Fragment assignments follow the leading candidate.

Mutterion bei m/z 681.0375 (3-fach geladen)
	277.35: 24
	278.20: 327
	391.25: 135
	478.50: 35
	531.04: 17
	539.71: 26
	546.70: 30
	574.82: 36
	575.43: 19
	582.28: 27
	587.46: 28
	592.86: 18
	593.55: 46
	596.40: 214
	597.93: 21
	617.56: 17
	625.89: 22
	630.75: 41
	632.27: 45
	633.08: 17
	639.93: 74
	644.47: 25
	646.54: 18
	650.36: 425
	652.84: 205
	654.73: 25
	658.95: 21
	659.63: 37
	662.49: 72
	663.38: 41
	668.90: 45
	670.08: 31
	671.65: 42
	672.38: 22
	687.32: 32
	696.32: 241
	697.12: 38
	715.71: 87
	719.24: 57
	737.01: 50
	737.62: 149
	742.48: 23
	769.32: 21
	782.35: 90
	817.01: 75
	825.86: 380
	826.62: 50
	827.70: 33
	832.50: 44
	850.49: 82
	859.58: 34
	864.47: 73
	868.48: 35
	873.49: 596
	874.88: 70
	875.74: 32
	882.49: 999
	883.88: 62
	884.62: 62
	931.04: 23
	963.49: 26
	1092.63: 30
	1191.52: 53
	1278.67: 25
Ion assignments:
y2 +PR(+6) 278.20
y3 +L 391.25
y4 +S 478.50
y10++ 539.71
b10 1092.63
b15++ 782.35
b16++ +S 825.86
b17++ +L 882.49
b18++ +P 931.04
b14-H2O++ 715.71
b17-H2O++ 873.49
y11++ or b11++ 596.40
y6 or b6 650.36
y12++ or b12++ 652.84
y13++ or b13++ 696.32
y7 or b7 737.62
y8 or b8 850.49
Plausible peptides: {"DGHNLISLLEVLSGDSLPR(+6)": "confident, 99%"}
Monoisotopic mass: 2040.0947 Da; Precursor error: -2.0 ppm; Cleavages seen: 6 of 18; Precursor neutral mass: 2040.091 Da

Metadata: Organism: Mus musculus. Sample conditions: strain: TtT/GF; material: cultured cells; silac mix: vehicle (light) and TGFβ (heavy); fraction: fraction 4. Protease used: trypsin. The measurements were made on LTQ Orbitrap. Low-resolution MS/MS; allow 0.5 m/z on fragment masses.